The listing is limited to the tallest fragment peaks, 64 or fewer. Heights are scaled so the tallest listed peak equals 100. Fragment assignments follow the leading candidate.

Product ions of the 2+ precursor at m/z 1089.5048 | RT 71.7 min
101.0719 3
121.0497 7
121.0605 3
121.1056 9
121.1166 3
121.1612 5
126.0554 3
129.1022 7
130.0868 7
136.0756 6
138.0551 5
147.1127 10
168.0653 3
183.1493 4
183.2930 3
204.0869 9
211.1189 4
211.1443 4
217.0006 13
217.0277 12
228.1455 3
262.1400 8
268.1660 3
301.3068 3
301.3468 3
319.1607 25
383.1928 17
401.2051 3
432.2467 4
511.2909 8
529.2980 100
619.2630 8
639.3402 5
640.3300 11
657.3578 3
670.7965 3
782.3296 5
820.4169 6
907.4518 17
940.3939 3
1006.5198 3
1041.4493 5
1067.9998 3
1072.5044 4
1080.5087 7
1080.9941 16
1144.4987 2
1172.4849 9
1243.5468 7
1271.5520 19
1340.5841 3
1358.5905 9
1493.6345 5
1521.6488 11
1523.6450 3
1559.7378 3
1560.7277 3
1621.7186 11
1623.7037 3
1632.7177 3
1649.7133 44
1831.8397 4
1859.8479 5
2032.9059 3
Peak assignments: immonium Q = 101.0719; y1-H2O = 129.1022; y1-NH3 = 130.0868; immonium Y = 136.0756; y1 = 147.1127; internal-PL-CO = 183.1493; b2-NH3 = 211.1189; internal-PL = 211.1443; b2 = 228.1455; y2 = 262.1400; internal-PLG = 268.1660; y3 = 319.1607; internal-PLGD = 383.1928; y4 = 432.2467; y5-H2O = 511.2909; y5 = 529.2980; b5 = 619.2630; y6-H2O = 639.3402; y6-NH3 = 640.3300; y6 = 657.3578; b12-H2O^2 = 670.7965; b6 = 782.3296; y7 = 820.4169; y8 = 907.4518; b8 = 940.3939; y9 = 1006.5198; b9 = 1041.4493; precursor-H2O^2 = 1080.5087; precursor-NH3^2 = 1080.9941; a10 = 1144.4987; b10 = 1172.4849; b11 = 1271.5520; b12-H2O = 1340.5841; b12 = 1358.5905; b13 = 1521.6488; y14 = 1559.7378; a14 = 1621.7186; b14 = 1649.7133; b16 = 1859.8479
First choice: ARMMEYGTTMVSYQPLGDK
Probability correct: 99%
Modifications: none; Monoisotopic mass: 2176.9955 Da; Mass error: -0.2 ppm; From protein: Glutamate decarboxylase 2 (Gad2, P48320); Protein positions: 535-553; Neutral mass: 2176.995 Da; Residues whose order the peaks leave open: A1-R2, M3-E5, G7-T8

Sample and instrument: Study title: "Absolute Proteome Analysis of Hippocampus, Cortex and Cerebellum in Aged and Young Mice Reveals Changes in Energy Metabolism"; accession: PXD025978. The biological material was derived from Mus musculus. Sample details: strain: C57BL/10J; extract: SDS lysate, MED FASP LysC and trypsin digest. The digesting enzyme was trypsin. Note that the data were acquired on Q Exactive HF with HCD fragmentation.